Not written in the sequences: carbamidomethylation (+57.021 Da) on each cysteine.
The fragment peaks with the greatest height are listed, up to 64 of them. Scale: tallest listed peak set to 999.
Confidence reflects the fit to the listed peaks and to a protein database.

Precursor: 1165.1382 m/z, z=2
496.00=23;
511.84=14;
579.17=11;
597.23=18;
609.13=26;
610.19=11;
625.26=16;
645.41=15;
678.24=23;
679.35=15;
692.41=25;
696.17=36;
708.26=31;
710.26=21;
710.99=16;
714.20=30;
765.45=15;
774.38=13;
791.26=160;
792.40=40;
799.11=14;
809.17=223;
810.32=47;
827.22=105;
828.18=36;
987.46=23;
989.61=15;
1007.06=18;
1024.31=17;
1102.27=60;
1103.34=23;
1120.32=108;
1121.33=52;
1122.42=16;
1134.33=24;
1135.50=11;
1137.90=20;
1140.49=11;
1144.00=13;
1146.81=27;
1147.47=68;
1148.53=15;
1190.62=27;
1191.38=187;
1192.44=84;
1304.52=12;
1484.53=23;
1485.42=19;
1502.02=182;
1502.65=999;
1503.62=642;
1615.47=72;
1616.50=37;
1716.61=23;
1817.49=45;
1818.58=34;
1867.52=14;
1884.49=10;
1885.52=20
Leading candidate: LGEIVTTIPTIGFNVETVEYK(+6) (confidence 99%)
Mods: a heavy SILAC label on K21
Precursor mass error: +2.5 ppm
Backbone bonds with an ion: 6 of 20
Neutral mass: 2328.262 Da
Order taken from the database: L1-T6, P9-I11, N14-K21
Explained peaks:
496.00=23 unknown;
511.84=14 unknown;
579.17=11 unknown;
597.23=18 unknown;
609.13=26 unknown;
610.19=11 unknown;
625.26=16 unknown;
645.41=15 unknown;
678.24=23 unknown;
679.35=15 unknown;
692.41=25 unknown;
696.17=36 b(7)-H2O;
708.26=31 unknown;
710.26=21 unknown;
710.99=16 unknown;
714.20=30 b(7);
765.45=15 unknown;
774.38=13 unknown;
791.26=160 unknown;
792.40=40 unknown;
799.11=14 unknown;
809.17=223 b(8)-H2O;
810.32=47 b(8)-H2O iso1;
827.22=105 b(8);
828.18=36 b(8) iso1;
987.46=23 y(8);
989.61=15 unknown;
1007.06=18 unknown;
1024.31=17 unknown;
1102.27=60 unknown;
1103.34=23 unknown;
1120.32=108 b(11)-H2O;
1121.33=52 b(11)-H2O iso1;
1122.42=16 unknown;
1134.33=24 y(9);
1135.50=11 y(9) iso1;
1137.90=20 unknown;
1140.49=11 unknown;
1144.00=13 unknown;
1146.81=27 unknown;
1147.47=68 unknown;
1148.53=15 unknown;
1190.62=27 unknown;
1191.38=187 y(10);
1192.44=84 y(10) iso1;
1304.52=12 unknown;
1484.53=23 y(13)-H2O;
1485.42=19 y(13)-H2O iso1;
1502.02=182 unknown;
1502.65=999 y(13);
1503.62=642 y(13) iso1;
1615.47=72 y(14);
1616.50=37 y(14) iso1;
1716.61=23 y(15);
1817.49=45 unknown;
1818.58=34 unknown;
1867.52=14 unknown;
1884.49=10 unknown;
1885.52=20 unknown

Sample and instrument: Source organism: Mus musculus. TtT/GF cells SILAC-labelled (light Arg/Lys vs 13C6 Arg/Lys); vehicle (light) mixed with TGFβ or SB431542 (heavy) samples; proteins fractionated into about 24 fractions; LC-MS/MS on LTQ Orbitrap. Experimental condition: strain: TtT/GF; material: cultured cells; silac mix: vehicle (light) and SB431542 TGFβ receptor I inhibitor (heavy); fraction: fraction 2. Proteins were proteolysed with trypsin. Mass spectrometer: LTQ Orbitrap. Fragment tolerance: 0.5 m/z.